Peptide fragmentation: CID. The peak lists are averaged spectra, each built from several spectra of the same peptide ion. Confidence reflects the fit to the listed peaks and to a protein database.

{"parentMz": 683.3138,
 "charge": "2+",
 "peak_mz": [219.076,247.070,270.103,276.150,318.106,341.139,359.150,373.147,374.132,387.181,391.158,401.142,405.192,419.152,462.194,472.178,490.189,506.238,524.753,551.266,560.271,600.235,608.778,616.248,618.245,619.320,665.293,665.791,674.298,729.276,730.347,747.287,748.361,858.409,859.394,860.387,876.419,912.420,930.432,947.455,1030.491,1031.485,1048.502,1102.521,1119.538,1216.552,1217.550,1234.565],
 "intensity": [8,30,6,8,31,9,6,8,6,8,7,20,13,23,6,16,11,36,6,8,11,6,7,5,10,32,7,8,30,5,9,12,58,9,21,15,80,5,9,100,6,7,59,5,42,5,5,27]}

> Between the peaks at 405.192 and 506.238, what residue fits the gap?
The spacing of 101.046 matches threonine (T), whose residue mass is 101.048.

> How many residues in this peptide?
A total of 12 residues.

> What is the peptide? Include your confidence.
  MDATAQELTEEK 0.99

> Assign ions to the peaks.
276.150 (y2), 405.192 (y3), 506.238 (y4), 619.320 (y5), 748.361 (y6), 876.419 (y7), 947.455 (y8), 1048.502 (y9), 524.753 (y9(2+)), 1119.538 (y10), 560.271 (y10(2+)), 1234.565 (y11), 247.070 (b2), 318.106 (b3), 419.152 (b4), 490.189 (b5), 618.245 (b6), 747.287 (b7), 387.181 (y3-H2O), 730.347 (y6-H2O), 858.409 (y7-H2O), 859.394 (y7-NH3), 930.432 (y8-NH3), 1030.491 (y9-H2O), 551.266 (y10-H2O(2+)), 1216.552 (y11-H2O), 608.778 (y11-H2O(2+)), 401.142 (b4-H2O), 472.178 (b5-H2O), 600.235 (b6-H2O), 729.276 (b7-H2O), 219.076 (a2), 391.158 (a4), 462.194 (a5), 674.298 (parent-H2O(2+)), 359.150 (internal-DATA), 860.387 (y7-NH3+i), 1031.485 (y9-H2O+i), 1217.550 (y11-H2O+i)

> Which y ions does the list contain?
y2, y3, y4, y5, y6, y7, y8, y9, y10 and y11.